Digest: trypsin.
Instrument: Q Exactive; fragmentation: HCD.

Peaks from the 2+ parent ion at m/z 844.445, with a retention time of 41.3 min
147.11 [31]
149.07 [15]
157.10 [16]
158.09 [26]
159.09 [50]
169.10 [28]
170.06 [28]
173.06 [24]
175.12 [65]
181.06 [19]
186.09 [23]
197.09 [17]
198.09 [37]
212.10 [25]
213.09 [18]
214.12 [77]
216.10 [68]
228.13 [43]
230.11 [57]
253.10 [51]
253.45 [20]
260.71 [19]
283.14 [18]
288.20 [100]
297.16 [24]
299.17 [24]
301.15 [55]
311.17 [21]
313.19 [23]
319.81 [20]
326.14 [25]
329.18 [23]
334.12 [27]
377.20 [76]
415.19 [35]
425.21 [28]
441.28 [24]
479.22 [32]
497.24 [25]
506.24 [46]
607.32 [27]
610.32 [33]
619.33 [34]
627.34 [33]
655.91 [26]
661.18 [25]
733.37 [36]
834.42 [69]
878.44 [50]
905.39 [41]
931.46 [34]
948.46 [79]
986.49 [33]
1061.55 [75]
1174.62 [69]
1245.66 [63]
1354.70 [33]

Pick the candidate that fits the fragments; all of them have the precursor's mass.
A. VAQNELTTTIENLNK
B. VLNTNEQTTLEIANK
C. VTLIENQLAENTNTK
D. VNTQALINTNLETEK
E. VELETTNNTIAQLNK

Option D.

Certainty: 99%
Fragment matches:
- 948.46: y8
- 214.12: b2
- 377.20: y3
- 1061.55: y9
- 1174.62: y10
- 834.42: y7
- 1245.66: y11
- 301.15: int. TQA
- 506.24: y4
- 733.37: y6
- 415.19: int. NTQA
- 619.33: y5
- 627.34: b6
- 610.32: b6-NH3
- 147.11: y1
- 425.21: b4-H2O
- 497.24: b5-NH3
- 297.16: b3-H2O
- 313.19: int. QAL
- 329.18: int. INT
- 311.17: int. INT-H2O
- 283.14: int. TQA-H2O
- 197.09: b2-NH3